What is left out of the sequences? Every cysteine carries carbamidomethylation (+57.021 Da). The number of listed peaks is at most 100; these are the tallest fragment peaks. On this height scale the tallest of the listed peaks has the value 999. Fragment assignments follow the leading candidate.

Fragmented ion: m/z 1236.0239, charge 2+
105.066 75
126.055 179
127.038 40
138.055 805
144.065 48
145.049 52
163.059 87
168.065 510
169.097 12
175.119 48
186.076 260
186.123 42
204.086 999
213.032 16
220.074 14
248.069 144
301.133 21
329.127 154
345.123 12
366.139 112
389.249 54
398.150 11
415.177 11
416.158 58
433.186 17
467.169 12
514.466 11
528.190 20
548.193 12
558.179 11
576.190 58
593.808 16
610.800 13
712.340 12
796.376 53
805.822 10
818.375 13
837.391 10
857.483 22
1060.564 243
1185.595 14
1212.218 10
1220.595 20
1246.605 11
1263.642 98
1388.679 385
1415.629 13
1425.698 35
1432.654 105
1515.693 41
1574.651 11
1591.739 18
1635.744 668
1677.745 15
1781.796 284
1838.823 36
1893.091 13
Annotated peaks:
| m/z | ion |
|---|---|
| 175.12 | y1 |
| 389.25 | y3 |
| 857.48 | y8 |
| 1185.60 | y11 |
| 248.07 | b2 |
| 345.12 | b3 |
| 416.16 | b4 |
| 576.19 | b5 |
| 398.15 | b4-H2O |
| 558.18 | b5-H2O |
| 220.07 | a2 |
| 548.19 | a5 |
| 138.06 | HexNAc fragment oxonium |
| 144.07 | HexNAc fragment oxonium |
| 168.07 | HexNAc-2H2O oxonium |
| 186.08 | HexNAc-H2O oxonium |
| 204.09 | HexNAc oxonium |
| 366.14 | HexHexNAc oxonium |
| 528.19 | Hex2HexNAc oxonium |
| 818.38 | Y1^2 |
| 1432.65 | Y0 |
| 1635.74 | Y1 |
| 1781.80 | Y1+Fuc |
| 1838.82 | Y2 |
| 169.10 | internal PA |
| 329.13 | internal CPA |
Shortlist:
* SCPACPGSN(HexNAc2Hex3Fuc1)ITIR (prob. 0.90)
Modified residues: an N-glycan of composition HexNAc2Hex3Fuc1 on N9; Formula: C97H163N21O49S2; Calculated monoisotopic mass: 2470.0350 Da; Precursor mass error: -0.7 ppm; Bond coverage: 6 of 12; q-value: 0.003; Species: Homo sapiens; Precursor neutral mass: 2470.033 Da; Order not shown by the fragments: S1-C2, P6-I10, T11-I12

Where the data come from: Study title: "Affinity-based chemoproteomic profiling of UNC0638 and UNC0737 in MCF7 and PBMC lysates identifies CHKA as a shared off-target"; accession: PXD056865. The sample under study is from Homo sapiens. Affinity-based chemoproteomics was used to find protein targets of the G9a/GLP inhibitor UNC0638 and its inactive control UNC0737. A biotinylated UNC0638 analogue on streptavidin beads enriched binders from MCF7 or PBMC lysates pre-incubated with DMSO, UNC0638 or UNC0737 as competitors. Experimental condition: strain: peripheral blood mononuclear cells; material: whole cell lysate; extract: affinity pull-down on immobilised UNC0965 (biotinylated UNC0638). Digested with trypsin. Recorded on Q Exactive. Note that fragments of known charge are reported as if singly charged.